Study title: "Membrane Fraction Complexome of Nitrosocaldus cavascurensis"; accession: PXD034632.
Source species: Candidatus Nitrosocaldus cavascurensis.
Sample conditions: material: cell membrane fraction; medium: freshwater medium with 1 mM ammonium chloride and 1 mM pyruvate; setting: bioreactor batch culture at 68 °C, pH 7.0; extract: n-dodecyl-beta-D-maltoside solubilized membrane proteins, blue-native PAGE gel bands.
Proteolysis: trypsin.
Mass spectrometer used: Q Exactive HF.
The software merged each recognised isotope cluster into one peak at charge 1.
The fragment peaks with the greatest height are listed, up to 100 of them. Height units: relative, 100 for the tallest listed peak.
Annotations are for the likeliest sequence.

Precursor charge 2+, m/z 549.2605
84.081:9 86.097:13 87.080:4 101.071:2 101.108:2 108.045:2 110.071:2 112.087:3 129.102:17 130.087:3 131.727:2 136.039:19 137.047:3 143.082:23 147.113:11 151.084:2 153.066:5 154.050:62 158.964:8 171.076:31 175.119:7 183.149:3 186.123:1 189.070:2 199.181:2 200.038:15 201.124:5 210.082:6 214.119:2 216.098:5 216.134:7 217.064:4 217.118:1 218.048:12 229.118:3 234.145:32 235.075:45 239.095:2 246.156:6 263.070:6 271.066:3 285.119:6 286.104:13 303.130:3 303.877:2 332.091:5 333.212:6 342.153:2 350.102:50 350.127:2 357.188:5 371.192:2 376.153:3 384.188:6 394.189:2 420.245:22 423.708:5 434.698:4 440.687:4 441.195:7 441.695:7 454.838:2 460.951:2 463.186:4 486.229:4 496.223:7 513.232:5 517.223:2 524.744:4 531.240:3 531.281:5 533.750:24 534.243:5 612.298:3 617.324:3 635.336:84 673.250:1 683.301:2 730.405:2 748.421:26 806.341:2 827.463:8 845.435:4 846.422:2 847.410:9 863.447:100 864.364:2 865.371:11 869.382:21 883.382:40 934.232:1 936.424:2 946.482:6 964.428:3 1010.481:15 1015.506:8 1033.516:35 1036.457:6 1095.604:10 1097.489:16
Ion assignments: immonium K-NH3 (84.08), immonium L/I (86.10), immonium Q (101.07), immonium K (101.11), y1-H2O (129.10), y1-NH3 (130.09), y1 (147.11), b2-CH4SO (171.08), int(IS) (201.12), int(SQ) (216.10), y2-H2O (216.13), b2-H2O (217.06), y2-NH3 (217.12), int(DI) (229.12), y2 (234.15), b2 (235.08), int(M[Oxidation]D) (263.07), int(SQS-H2O) (285.12), b3-CH4SO (286.10), int(SQS) (303.13), b3-H2O (332.09), y3 (333.21), b3 (350.10), int(M[Oxidation]DI) (376.15), y4 (420.25), b4 (463.19), y5-NH3 (531.28), y6-H2O (617.32), y6 (635.34), y7-H2O (730.41), y7 (748.42), y8-H2O (845.44), y8-NH3 (846.42), y8 (863.45), y9-CH4SO (946.48), y9 (1010.48)
Assignment: SM[Oxidation]DISQSVSK
Certainty: very high
Modified residues: oxidation on M2
Calculated monoisotopic mass: 1096.5070 Da
Matched intensity: 54%
Backbone bonds with an ion: 8 of 9
Observed mass: 1096.506 Da